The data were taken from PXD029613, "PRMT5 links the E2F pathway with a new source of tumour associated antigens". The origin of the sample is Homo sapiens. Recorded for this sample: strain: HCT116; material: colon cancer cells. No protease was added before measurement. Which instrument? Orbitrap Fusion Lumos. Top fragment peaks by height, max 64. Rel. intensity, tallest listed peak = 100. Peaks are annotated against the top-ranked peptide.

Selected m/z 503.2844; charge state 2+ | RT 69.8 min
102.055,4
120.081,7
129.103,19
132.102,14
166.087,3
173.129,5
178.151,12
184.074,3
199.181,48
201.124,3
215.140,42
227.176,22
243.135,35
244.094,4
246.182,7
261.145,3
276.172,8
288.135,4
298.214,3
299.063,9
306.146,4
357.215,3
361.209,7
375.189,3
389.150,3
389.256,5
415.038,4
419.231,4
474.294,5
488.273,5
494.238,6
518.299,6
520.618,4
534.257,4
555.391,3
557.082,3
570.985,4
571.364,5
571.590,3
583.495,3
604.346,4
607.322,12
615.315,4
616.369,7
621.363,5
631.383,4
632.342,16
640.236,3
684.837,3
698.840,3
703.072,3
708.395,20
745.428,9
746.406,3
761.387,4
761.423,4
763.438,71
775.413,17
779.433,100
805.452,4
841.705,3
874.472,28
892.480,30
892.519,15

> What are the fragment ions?
y(1) (132.102), y(2) (261.145), y(3) (375.189), y(4) (488.273), y(5) (616.369), y(6) (763.438), y(7) (892.480), b(2) (243.135), b(4) (518.299), b(5) (631.383), b(6) (745.428), b(7) (874.472), y(6)-NH3 (746.406), a(2) (215.140), internal FKI (389.256), immonium E (102.055), immonium F (120.081)

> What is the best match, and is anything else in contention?
LEFKINEL
Estimated probability: 99%
Other possibilities: none close

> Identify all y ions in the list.
y1, y2, y3, y4, y5, y6 and y7.

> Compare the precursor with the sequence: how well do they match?
Referenced to the computed m/z of 503.2844, the error is 0.0 ppm.

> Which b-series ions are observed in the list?
b2, b4, b5, b6 and b7.